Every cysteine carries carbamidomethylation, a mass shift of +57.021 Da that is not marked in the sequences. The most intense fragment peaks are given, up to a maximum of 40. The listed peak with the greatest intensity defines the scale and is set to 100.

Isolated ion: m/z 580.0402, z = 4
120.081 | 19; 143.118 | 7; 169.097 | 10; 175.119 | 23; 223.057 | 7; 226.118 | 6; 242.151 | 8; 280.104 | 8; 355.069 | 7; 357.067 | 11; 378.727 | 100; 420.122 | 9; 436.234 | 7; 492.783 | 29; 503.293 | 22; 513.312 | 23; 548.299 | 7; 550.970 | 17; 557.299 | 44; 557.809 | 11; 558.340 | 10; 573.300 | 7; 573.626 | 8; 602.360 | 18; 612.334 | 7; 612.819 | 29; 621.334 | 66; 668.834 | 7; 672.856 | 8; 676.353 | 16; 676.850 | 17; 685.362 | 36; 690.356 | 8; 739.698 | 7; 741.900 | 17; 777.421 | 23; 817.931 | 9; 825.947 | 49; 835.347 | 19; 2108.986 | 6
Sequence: (ac)-CFSMVPALQQELDSRPQLR - near certain, 99%
PTMs: acetylation on the N-terminus; Error: -1.6 ppm; Source protein: Isochorismatase domain-containing protein 2 (ISOC2, Q96AB3); Position in protein: 84-102; Order taken from the database: C1-V5, S14-R15, P16-L18
Fragment assignments:
mz,ion
120.081,imm. F
169.097,internal PA
175.119,y1
226.118,internal PQ
242.151,internal LQ
378.727,y6^2
436.234,y7^2
492.783,y8^2
513.312,y4
548.299,y9-H2O^2
550.970,y14^3
557.299,y9^2
612.334,y10-H2O^2
612.819,y10-NH3^2
621.334,y10^2
676.353,y11-H2O^2
676.850,y11-NH3^2
685.362,y11^2
741.900,y12^2
777.421,y13^2
825.947,y14^2
835.347,b7

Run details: Species of origin: Homo sapiens. The fragments were produced by HCD.